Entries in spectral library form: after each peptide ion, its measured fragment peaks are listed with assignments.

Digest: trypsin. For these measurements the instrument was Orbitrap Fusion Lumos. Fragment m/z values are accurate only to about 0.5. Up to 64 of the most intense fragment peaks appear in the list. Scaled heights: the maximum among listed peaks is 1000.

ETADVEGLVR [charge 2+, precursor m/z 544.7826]
157.13 163 [y1-H2O], 175.11 75 [y1]
185.15 170, 203.23 75 [a2]
213.10 90 [b2-H2O], 300.16 87
333.23 63, 336.50 59
353.21 135, 362.50 63
369.30 62 [y3-H2O], 371.20 62
381.25 68, 387.27 75 [y3]
399.19 362 [b4-H2O], 401.20 94
414.32 83, 415.20 63
417.30 74 [b4], 420.33 100
430.16 60, 444.36 533 [y4]
446.43 60, 468.31 70
470.33 103, 481.52 96
485.30 68, 498.26 81 [b5-H2O]
501.05 81, 509.55 97
516.32 83 [b5], 522.55 59
526.20 121, 527.19 215
532.34 228, 535.48 193
536.31 118, 540.51 81
555.37 109 [y5-H2O], 573.37 1000 [y5]
577.63 167, 590.41 584
601.20 69, 603.39 100
629.58 69, 634.61 62
643.66 68, 649.58 86
654.45 68 [y6-H2O], 657.90 201
669.42 104, 672.47 409 [y6]
675.37 61, 689.47 325
708.04 77, 745.50 80
787.51 638 [y7], 790.48 283
804.53 71, 858.53 641 [y8]
887.61 170, 890.40 151
905.56 905, 917.54 266
Conf.: very strong, 99%